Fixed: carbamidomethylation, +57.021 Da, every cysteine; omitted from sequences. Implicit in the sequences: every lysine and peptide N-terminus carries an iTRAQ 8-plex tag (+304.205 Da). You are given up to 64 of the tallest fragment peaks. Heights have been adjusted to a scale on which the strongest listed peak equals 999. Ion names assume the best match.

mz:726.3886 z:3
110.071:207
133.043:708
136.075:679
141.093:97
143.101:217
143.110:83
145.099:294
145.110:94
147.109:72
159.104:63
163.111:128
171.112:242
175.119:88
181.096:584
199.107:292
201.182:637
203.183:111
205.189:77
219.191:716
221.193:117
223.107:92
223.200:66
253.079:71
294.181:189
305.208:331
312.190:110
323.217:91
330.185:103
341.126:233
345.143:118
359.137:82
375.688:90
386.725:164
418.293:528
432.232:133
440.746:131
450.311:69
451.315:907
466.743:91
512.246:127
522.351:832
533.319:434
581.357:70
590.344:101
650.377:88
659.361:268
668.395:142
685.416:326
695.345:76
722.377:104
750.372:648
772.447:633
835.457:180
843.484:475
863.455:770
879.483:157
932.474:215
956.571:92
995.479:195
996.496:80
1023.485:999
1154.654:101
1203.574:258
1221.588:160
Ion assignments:
* 451.32 = y1 +K
* 522.35 = y2 +A
* 685.42 = y3 +Y
* 772.45 = y4 +S
* 386.73 = y4^2
* 843.48 = y5 +A
* 956.57 = y6 +L
* 1154.65 = y8 +PT
* 418.29 = b1 +L
* 533.32 = b2 +D
* 590.34 = b3 +G
* 750.37 = b4 +C
* 863.46 = b5 +L
* 1023.49 = b6 +C
* 1221.59 = b8 +PT
* 668.40 = y3-NH3
* 1203.57 = b8-H2O
* 722.38 = a4
* 835.46 = a5
* 171.11 = PT-CO internal
* 181.10 = PT-H2O internal
* 199.11 = PT internal
* 294.18 = PTL-H2O internal
* 312.19 = PTL internal
* 341.13 = CPT-H2O internal
* 359.14 = CPT internal
* 133.04 = Imm-C(cam)
* 136.08 = Imm-Y
Likeliest peptide: LDGCLCPTLASYAK (prob. 99%)
Backbone bonds with an ion: 12 of 13 | Protein: Hemocytin (C7M84_019117, A0A3R7QC43) | Species: Penaeus vannamei | Neutral mass: 2176.144 Da | Stretches of unproven order: P7-T8

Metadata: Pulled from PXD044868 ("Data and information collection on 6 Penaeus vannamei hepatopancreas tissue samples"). Organism of origin: Penaeus vannamei. Sample conditions: material: hepatopancreas; treatment: white spot syndrome virus infection; time: 12 h post infection. The enzyme used for digestion was trypsin. Mass spectrometer: Q Exactive HF.